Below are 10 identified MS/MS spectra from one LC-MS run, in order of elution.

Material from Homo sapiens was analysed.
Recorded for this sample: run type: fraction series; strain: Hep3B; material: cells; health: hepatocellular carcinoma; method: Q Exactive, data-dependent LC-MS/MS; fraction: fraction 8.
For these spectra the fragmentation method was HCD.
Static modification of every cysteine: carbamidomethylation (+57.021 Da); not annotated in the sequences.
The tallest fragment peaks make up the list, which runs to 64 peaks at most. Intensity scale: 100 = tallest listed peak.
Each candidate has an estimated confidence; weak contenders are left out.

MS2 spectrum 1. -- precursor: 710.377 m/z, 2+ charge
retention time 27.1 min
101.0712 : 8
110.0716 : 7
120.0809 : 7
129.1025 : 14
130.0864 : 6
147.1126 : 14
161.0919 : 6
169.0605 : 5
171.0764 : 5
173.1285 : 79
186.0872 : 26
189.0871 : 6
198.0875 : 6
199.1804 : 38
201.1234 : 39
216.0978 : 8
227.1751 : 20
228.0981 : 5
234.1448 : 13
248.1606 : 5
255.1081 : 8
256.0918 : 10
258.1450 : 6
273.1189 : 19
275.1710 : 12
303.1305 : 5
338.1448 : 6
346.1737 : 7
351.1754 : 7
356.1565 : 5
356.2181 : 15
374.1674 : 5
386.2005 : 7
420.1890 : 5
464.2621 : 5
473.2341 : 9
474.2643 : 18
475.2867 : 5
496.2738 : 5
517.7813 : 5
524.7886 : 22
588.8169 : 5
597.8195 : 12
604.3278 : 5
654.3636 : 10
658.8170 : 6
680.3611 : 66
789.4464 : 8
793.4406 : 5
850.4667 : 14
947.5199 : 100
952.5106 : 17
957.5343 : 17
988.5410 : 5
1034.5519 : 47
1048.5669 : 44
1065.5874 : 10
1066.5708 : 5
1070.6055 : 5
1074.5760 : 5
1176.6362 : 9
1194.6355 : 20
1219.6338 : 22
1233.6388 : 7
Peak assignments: y1+ (147.11); y4+ (496.27); y6+ (680.36); y7+ (793.44); y8+ (850.47); y9+ (947.52); y9++ (474.26); y10+ (1034.55); y10++ (517.78); y12+ (1219.63); b2+ (201.12); b3+ (258.15); b4+ (386.20); b5+ (473.23); y1-H2O+ (129.10); y1-NH3+ (130.09); a2+ (173.13); ST-CO internal (161.09); ST-H2O internal (171.08); GQ internal (186.09); ST internal (189.09); QS-H2O internal (198.09); QS internal (216.10); GQS-H2O internal (255.11); GQS internal (273.12); immonium Q (101.07); immonium F (120.08)
Ranked matches:
- SIGQSPGLPSTTFK: high
Modified residues: none
Calculated monoisotopic mass: 1418.7405 Da
Residues whose order the peaks leave open: S1-I2, P9-S10, T11-F13

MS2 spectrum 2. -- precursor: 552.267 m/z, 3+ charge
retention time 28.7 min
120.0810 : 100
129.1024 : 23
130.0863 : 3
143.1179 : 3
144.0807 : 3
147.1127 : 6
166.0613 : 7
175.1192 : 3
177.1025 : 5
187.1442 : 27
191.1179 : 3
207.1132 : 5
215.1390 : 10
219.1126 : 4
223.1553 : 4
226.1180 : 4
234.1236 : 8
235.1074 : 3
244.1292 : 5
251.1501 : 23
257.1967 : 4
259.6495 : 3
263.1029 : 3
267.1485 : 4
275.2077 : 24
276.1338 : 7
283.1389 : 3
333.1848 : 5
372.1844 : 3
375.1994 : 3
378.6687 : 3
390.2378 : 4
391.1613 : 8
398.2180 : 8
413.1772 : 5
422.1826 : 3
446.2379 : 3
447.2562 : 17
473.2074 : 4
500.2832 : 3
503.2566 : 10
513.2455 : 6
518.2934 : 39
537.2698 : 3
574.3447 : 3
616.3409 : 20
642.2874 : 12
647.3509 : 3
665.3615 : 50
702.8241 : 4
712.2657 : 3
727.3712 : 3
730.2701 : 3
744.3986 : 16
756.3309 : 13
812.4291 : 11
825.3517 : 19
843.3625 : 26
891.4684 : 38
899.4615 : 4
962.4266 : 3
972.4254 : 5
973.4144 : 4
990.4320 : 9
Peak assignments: y1+ (147.11); y2+ (275.21); y3+ (390.24); y4+ (447.26); y5+ (518.29); y5++ (259.65); y6+ (665.36); y6++ (333.18); y7+ (812.43); y8+ (899.46); y12++ (702.82); b2+ (251.15); b3+ (398.22); b4+ (513.25); b5+ (642.29); b6+ (756.33); b6++ (378.67); b7+ (843.36); b7++ (422.18); b8+ (990.43); y1-H2O+ (129.10); y1-NH3+ (130.09); y2-H2O+ (257.20); y5-H2O+ (500.28); y6-H2O+ (647.35); b7-H2O+ (825.35); b7-H2O++ (413.18); b8-H2O+ (972.43); a2+ (223.16); FA-CO internal (191.12); SF-CO internal (207.11); FA internal (219.11); SF internal (235.11); DK internal (244.13); FD internal (263.10); FAG internal (276.13); AGDK internal (372.18); FAGD internal (391.16); immonium F (120.08)
Ranked matches:
- LHFDENSFFAGDKK: high
Modified residues: none
Calculated monoisotopic mass: 1653.7787 Da
Residues whose order the peaks leave open: L1-H2

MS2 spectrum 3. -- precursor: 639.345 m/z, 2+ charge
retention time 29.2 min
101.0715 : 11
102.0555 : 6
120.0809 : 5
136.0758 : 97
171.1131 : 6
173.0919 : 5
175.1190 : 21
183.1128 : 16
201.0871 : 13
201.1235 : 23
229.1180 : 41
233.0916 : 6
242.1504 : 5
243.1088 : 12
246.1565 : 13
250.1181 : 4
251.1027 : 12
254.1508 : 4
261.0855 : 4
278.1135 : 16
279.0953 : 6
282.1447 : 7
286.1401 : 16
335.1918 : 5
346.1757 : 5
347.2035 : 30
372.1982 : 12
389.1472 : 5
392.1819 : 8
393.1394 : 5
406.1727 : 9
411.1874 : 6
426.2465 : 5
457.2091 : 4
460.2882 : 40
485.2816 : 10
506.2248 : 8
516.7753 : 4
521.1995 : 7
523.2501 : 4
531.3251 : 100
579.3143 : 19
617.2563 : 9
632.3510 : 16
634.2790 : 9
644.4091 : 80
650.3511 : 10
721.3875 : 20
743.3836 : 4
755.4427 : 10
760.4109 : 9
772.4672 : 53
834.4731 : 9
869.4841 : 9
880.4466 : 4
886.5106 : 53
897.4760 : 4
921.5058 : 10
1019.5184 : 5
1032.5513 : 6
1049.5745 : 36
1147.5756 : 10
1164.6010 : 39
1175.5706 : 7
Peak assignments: y1+ (175.12); y2+ (246.16); y3+ (347.20); y4+ (460.29); y5+ (531.33); y6+ (644.41); y7+ (772.47); y8+ (886.51); y9+ (1049.57); y10+ (1164.60); b2+ (229.12); b3+ (392.18); b4+ (506.22); b5+ (634.28); y7-NH3+ (755.44); y8-NH3+ (869.48); y9-NH3++ (516.78); y10-NH3+ (1147.58); b5-NH3+ (617.26); a2+ (201.12); TA internal (173.09); QL internal (242.15); NQ internal (243.11); YN-CO internal (250.12); DY-CO internal (251.10); YN internal (278.11); DY internal (279.10); DYN internal (393.14); YNQ internal (406.17); DYNQ internal (521.20); immonium Q (101.07); immonium Y (136.08)
Ranked matches:
- IDYNQLALTAR: high
Modified residues: none
Calculated monoisotopic mass: 1276.6776 Da
Residues whose order the peaks leave open: none

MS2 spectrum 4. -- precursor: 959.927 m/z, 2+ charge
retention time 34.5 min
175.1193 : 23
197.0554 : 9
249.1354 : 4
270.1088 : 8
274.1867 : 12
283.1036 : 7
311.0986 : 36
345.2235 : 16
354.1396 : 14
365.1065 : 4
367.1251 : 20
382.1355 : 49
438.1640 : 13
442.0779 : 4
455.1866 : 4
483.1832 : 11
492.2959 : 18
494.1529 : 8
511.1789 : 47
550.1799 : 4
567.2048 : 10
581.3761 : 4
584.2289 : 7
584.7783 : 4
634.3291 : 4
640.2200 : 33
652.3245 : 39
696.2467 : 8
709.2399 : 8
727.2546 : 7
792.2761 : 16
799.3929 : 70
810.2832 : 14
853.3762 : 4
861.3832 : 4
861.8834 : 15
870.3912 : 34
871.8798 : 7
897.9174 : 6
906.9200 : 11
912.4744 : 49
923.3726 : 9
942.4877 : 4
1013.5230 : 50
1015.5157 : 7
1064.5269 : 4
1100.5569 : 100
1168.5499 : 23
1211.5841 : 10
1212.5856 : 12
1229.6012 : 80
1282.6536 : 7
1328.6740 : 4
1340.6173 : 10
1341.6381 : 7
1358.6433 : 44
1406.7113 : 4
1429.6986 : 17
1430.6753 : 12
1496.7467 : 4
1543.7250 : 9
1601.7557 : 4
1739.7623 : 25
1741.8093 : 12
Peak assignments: y1+ (175.12); y2+ (274.19); y3+ (345.22); y4+ (492.30); y5+ (652.32); y6+ (799.39); y7+ (912.47); y8+ (1013.52); y9+ (1100.56); y10+ (1229.60); y11+ (1358.64); y13+ (1543.73); y10-H2O+ (1211.58); y10-H2O+ isotope (1212.59)
Ranked matches:
- (ac)-M(ox)EGNAEESTLFCFAVR: fairly high
Modified residues: acetylation on the N-terminus and oxidation on M1
Calculated monoisotopic mass: 1917.8237 Da
Residues whose order the peaks leave open: M1-G3, N4-A5

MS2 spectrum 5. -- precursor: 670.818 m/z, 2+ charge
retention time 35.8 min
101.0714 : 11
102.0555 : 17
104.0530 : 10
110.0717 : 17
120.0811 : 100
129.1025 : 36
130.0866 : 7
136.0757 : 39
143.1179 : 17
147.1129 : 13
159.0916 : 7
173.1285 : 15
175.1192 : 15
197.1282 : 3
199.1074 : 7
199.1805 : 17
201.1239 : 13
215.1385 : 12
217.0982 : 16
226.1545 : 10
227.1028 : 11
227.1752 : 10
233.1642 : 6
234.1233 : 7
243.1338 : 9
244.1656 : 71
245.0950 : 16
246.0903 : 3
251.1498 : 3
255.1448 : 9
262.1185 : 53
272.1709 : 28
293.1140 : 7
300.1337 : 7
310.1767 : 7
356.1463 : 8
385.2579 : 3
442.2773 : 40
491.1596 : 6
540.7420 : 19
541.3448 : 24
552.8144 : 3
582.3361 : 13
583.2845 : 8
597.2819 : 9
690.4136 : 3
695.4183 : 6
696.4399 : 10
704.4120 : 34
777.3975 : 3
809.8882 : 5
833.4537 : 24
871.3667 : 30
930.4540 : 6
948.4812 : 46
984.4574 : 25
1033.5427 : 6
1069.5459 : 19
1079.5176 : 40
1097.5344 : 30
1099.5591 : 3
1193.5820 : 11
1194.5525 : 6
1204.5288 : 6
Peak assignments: y1+ (175.12); y2+ (272.17); y3+ (385.26); y4+ (442.28); y5+ (541.34); y6+ (704.41); y7+ (833.45); y8+ (948.48); y9+ (1079.52); y10++ (597.28); b2+ (262.12); y2-NH3+ (255.14); b2-NH3+ (245.10); b4-NH3+ (491.16); a2+ (234.12); NM internal (246.09); EY internal (293.11); immonium E (102.06); immonium M (104.05); immonium F (120.08); immonium Y (136.08)
Ranked matches:
- FNMDEYVGLPR: high
Modified residues: none
Calculated monoisotopic mass: 1339.6231 Da
Residues whose order the peaks leave open: none

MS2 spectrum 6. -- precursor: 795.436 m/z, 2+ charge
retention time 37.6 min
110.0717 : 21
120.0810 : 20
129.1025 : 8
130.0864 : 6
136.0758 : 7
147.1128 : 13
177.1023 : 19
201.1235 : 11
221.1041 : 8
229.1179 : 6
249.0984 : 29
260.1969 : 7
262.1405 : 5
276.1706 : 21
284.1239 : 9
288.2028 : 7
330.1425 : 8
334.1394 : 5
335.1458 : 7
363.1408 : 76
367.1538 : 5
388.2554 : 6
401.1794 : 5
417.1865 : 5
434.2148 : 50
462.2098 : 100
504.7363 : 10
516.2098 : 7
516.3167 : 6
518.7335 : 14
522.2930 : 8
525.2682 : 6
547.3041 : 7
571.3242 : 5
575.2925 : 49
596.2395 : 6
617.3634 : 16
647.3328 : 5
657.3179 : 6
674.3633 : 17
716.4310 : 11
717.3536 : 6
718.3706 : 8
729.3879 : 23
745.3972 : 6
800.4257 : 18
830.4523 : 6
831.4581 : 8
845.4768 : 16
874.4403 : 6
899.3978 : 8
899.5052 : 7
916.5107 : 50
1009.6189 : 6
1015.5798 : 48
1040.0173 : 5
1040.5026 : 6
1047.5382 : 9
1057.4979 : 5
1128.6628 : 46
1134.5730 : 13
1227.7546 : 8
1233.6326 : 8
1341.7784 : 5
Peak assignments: y1+ (147.11); y2+ (260.20); y3+ (388.26); y4+ (516.32); y5+ (617.36); y6+ (716.43); y7+ (845.48); y8+ (916.51); y9+ (1015.58); y10+ (1128.66); y12+ (1341.78); b2+ (249.10); b3+ (363.14); b4+ (462.21); b5+ (575.29); b6+ (674.36); b7+ (745.40); b8+ (874.44); y1-H2O+ (129.10); y1-NH3+ (130.09); a2+ (221.10); a3+ (335.15); a4+ (434.21); VT internal (201.12); EV internal (229.12); immonium H (110.07)
Ranked matches:
- (pyro)-QHNVLVAEVTQQLK: high
Modified residues: cyclisation to pyroglutamate on the N-terminus
Calculated monoisotopic mass: 1588.8573 Da
Residues whose order the peaks leave open: Q1-H2

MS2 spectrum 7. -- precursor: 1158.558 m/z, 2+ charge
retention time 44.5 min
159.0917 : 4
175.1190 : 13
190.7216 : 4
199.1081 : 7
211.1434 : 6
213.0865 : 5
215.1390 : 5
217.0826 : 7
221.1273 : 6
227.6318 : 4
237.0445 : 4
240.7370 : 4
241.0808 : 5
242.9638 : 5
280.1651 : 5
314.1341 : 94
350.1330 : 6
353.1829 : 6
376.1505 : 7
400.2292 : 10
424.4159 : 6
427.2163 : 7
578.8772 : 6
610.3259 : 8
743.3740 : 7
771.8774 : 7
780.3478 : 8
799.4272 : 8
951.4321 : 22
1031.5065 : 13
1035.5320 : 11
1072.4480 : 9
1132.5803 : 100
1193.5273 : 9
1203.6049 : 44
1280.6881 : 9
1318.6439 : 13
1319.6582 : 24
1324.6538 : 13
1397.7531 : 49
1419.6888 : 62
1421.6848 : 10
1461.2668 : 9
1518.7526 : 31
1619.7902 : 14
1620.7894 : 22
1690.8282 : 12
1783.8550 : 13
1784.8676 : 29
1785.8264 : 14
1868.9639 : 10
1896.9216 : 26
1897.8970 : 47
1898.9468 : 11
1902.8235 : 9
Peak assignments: y1+ (175.12); y8+ (1035.53); y9+ (1132.58); y10+ (1203.60); y11+ (1318.64); y12+ (1419.69); y13+ (1518.75); y14+ (1619.79); y15+ (1690.83); b7-H2O+ (780.35); YEG internal (350.13); y14+ isotope (1620.79)
Ranked matches:
- LYEGYATVTDAPPECFLTLR: fairly high
Modified residues: only the fixed ones
Calculated monoisotopic mass: 2315.1144 Da
Residues whose order the peaks leave open: L1-Y5, P13-L19

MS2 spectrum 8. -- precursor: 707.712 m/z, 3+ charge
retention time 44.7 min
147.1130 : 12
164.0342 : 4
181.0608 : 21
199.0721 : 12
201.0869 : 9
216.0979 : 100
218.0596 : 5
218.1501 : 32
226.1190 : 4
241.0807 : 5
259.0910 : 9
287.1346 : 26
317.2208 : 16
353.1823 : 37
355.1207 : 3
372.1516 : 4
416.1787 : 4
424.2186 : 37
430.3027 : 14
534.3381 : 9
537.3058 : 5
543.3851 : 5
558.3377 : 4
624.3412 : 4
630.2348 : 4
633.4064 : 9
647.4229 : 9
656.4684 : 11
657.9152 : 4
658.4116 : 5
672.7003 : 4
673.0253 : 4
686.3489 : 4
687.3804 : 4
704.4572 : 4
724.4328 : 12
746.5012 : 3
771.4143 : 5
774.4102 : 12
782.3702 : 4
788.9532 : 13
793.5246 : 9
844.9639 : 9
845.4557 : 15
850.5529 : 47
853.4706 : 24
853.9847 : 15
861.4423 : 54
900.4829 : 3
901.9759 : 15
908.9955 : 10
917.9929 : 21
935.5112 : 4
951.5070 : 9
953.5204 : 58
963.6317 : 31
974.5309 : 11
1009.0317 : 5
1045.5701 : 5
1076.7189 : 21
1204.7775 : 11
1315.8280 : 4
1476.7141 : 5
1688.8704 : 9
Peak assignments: y1+ (147.11); y2+ (218.15); y3+ (317.22); y4+ (430.30); y5+ (543.39); y6+ (656.47); y7+ (793.52); y8+ (850.55); y9+ (963.63); y10+ (1076.72); y11+ (1204.78); y13++ (724.43); y14++ (788.95); y15++ (853.47); y16++ (917.99); y17++ (953.52); b2+ (216.10); b3+ (287.13); b4+ (416.18); y12-NH3+ (1315.83); y12-NH3++ (658.41); y15-NH3++ (844.96); y16-H2O++ (909.00); y18-NH3++ (1009.03); b2-NH3+ (199.07); AE internal (201.09); EE-H2O internal (241.08); EE internal (259.09); DQQ internal (372.15)
Ranked matches:
- SQAEEEDQQLLGHLLLVAK: high
Modified residues: none
Calculated monoisotopic mass: 2120.1113 Da
Residues whose order the peaks leave open: S1-Q2, D7-Q8

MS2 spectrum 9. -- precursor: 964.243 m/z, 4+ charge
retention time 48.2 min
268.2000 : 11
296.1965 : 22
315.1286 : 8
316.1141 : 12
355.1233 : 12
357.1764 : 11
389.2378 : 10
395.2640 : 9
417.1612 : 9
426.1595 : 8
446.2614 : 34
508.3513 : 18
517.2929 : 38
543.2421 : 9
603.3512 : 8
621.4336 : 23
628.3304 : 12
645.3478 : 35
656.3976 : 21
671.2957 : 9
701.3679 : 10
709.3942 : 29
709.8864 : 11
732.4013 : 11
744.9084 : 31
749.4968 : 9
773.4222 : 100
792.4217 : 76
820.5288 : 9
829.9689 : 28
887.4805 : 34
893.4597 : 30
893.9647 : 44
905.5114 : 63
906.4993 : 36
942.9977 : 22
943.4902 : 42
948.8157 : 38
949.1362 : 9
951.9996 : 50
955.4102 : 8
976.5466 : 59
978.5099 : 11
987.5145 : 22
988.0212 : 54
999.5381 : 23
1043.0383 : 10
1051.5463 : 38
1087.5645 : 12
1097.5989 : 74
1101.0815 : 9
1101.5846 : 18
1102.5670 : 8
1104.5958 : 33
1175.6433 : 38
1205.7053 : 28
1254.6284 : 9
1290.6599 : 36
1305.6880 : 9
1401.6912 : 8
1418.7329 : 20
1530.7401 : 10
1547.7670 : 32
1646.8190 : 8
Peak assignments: y3+ (389.24); y4+ (446.26); y5+ (517.29); y6+ (645.35); y7+ (792.42); y8+ (905.51); y9+ (976.55); y10+ (1104.60); y11+ (1175.64); y12+ (1290.66); y13+ (1418.73); y14+ (1547.77); y15+ (1646.82); y6-NH3+ (628.33); y10-NH3+ (1087.56); y13-NH3+ (1401.69); y13-NH3++ (701.37); y14-NH3+ (1530.74); QDA internal (315.13); DEA internal (316.11); QVE internal (357.18)
Ranked matches:
- (ac)-M(ox)LVVLLQANRDPDAGIDEAQVEQDAQALFQAGELK: fairly high
Modified residues: acetylation on the N-terminus and oxidation on M1
Calculated monoisotopic mass: 3852.9204 Da
Residues whose order the peaks leave open: M1-Q20, E33-K35

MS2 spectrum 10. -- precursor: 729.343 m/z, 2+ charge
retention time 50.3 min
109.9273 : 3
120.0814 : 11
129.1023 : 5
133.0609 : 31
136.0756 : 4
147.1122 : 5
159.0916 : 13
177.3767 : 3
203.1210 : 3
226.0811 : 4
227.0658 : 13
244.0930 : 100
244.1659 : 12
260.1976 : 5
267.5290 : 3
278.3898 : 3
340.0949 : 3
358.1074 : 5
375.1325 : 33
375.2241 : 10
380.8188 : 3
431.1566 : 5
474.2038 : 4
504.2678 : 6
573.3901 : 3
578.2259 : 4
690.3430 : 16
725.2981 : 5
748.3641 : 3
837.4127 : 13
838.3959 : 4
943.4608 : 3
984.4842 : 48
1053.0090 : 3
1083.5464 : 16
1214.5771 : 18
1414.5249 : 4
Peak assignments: y1+ (147.11); y2+ (260.20); y3+ (375.22); y4+ (504.27); y5+ (690.34); y6+ (837.41); y7+ (984.48); y8+ (1083.55); y9+ (1214.58); b2+ (244.09); b3+ (375.13); b4+ (474.20); y1-H2O+ (129.10); b2-H2O+ (226.08); b2-NH3+ (227.07); b3-NH3+ (358.11); WED internal (431.16); FWED internal (578.23); immonium F (120.08); immonium W (159.09)
Ranked matches:
- DQMVFFWEDIK: high
Modified residues: none
Calculated monoisotopic mass: 1456.6697 Da
Residues whose order the peaks leave open: D1-Q2